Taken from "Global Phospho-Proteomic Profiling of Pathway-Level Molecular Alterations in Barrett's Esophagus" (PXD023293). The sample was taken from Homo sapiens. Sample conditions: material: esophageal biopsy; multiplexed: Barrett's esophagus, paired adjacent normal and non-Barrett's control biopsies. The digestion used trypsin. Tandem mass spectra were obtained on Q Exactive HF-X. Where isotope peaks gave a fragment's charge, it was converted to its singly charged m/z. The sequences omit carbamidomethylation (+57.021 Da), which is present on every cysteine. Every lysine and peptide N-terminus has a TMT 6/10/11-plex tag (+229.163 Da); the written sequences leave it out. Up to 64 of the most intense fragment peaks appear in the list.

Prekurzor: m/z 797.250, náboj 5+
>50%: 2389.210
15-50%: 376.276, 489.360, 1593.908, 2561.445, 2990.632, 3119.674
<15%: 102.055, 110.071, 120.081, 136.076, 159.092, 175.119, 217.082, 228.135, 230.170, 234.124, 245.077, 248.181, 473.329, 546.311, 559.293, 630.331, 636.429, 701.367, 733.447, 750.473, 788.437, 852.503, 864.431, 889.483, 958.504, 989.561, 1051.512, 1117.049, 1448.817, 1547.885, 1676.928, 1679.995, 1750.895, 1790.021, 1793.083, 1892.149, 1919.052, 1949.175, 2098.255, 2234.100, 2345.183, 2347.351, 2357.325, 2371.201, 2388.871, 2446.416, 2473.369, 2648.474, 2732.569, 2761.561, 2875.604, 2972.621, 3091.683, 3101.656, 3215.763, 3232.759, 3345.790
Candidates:
1) DVDAAYLNKVELEAKVDSLNDEINFLK, probability 0.99
Modifications: only the fixed ones
Formula: C168[13C]16H297N37[15N]4O55
Calculated mass: 3981.2122 Da
Explained intensity: 55%
Backbone bonds with an ion: 21 of 26
Protein: Keratin, type II cytoskeletal 4 (KRT4, P19013)
Organism: Homo sapiens
Measured neutral mass: 3981.214 Da
Stretches of unproven order: D1-D3, L7-K9, A14-K15
Assignments:
102.055	immonium E
120.081	immonium F
136.076	immonium Y
217.082	DE-CO internal
228.135	LN internal
230.170	cleaved tag
245.077	DE internal
376.276	y1
489.360	y2
559.293	b3
630.331	b4
636.429	y3
701.367	b5
733.447	y4-NH3
750.473	y4
864.431	b6
1448.817	b9
1547.885	b10
1676.928	b11
1790.021	b12
1919.052	b13
2347.351	b15
2446.416	b16
2561.445	b17
2648.474	b18
2761.561	b19
2875.604	b20
2972.621	b21-H2O
2990.632	b21
3091.683	a22
3101.656	b22-H2O
3119.674	b22
3232.759	b23